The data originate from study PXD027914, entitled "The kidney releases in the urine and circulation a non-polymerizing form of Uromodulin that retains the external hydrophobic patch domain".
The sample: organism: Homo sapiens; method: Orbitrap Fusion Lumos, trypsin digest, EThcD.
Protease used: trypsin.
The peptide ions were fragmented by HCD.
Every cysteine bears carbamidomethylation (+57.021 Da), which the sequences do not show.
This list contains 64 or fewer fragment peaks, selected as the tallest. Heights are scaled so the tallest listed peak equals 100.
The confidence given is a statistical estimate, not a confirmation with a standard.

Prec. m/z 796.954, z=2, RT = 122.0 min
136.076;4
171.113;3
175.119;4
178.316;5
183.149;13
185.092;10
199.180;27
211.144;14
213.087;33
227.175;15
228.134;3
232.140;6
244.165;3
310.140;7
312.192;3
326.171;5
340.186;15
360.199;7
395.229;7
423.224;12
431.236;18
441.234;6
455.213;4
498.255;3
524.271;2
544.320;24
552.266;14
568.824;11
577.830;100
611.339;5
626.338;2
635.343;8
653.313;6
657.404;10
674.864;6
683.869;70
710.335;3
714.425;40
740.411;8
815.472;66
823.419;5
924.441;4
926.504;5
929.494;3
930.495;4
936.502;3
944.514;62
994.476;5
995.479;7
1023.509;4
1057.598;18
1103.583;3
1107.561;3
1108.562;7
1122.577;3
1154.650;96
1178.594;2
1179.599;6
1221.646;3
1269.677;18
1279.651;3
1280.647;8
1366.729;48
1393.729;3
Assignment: LLPDPLETGILAQGR
Probability: 99%
Modified residues: none | Formula: C71H121N19O22 | Cleavages seen: 14 of 14 | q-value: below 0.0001 | Measured neutral mass: 1591.893 Da
Fragment ions: y1+ = 175.119; y2+ = 232.140; y3+ = 360.199; y4+ = 431.236; y5+ = 544.320; y6+ = 657.404; y7+ = 714.425; y8+ = 815.472; y9+ = 944.514; y10+ = 1057.598; y11+ = 1154.650; y11++ = 577.830; y12+ = 1269.677; y12++ = 635.343; y13+ = 1366.729; y13++ = 683.869; y14++ = 740.411; b2+ = 227.175; b9+ = 936.502; y9-H2O+ = 926.504; y11-H2O++ = 568.824; y12-H2O++ = 626.338; y13-H2O++ = 674.864; a2+ = 199.180; int. GI = 171.113; int. LP-CO = 183.149; int. PD-CO = 185.092; int. LP = 211.144; int. PD = 213.087; int. PDP = 310.140; int. LPD = 326.171; int. PLE = 340.186; int. LPDP = 423.224; int. PLET = 441.234; int. DPLE = 455.213; int. PLETG = 498.255; int. PDPLE = 552.266; int. PLETGI = 611.339; int. PDPLET = 653.313